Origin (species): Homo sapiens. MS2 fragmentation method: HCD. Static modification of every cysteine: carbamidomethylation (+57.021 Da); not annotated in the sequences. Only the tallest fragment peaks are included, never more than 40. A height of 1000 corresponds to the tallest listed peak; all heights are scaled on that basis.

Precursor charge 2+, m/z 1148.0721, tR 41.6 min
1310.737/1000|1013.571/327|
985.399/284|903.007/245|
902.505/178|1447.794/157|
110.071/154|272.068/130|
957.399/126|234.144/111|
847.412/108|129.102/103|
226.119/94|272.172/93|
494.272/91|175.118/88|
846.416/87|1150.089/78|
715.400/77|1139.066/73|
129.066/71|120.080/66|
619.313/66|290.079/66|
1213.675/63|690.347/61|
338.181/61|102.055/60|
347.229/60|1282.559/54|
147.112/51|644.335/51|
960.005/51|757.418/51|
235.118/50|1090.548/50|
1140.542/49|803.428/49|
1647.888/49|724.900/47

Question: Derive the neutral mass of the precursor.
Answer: Neutral mass: 2294.130 Da; formula: (m/z − 1.00728) × 2.

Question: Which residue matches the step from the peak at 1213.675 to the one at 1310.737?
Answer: The gap equals 97.062 and corresponds to proline (P), which has a residue mass of 97.053.

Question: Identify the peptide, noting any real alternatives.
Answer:
- DCTN(+0.98)GVSLHPSLPLLATASGQR: 0.99

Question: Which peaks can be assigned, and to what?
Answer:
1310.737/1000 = y13|1013.571/327 = y10|
985.399/284 = b9|903.007/245 = y18^2 M+1|
902.505/178 = y18^2|1447.794/157 = y14|
110.071/154 = imm(H)|272.068/130 = none|
957.399/126 = a9|234.144/111 = none|
847.412/108 = none|129.102/103 = none|
226.119/94 = none|272.172/93 = none|
494.272/91 = none|175.118/88 = y1|
846.416/87 = none|1150.089/78 = none|
715.400/77 = y14-H2O^2|1139.066/73 = precursor-H2O^2|
129.066/71 = none|120.080/66 = none|
619.313/66 = y6|290.079/66 = none|
1213.675/63 = y12|690.347/61 = y7|
338.181/61 = internal SLH|102.055/60 = none|
347.229/60 = none|1282.559/54 = b12|
147.112/51 = none|644.335/51 = none|
960.005/51 = y19^2|757.418/51 = none|
235.118/50 = internal HP|1090.548/50 = y21^2|
1140.542/49 = none|803.428/49 = y8|
1647.888/49 = y16|724.900/47 = none

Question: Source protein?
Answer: Telomerase Cajal body protein 1 (WRAP53, Q9BUR4), residues 462 to 483.

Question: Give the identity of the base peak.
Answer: The ion observed at m/z 1310.737 is y13. It represents the last 13 residues (PSLPLLATASGQR), charge 1+.

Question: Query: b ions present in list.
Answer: b9 and b12.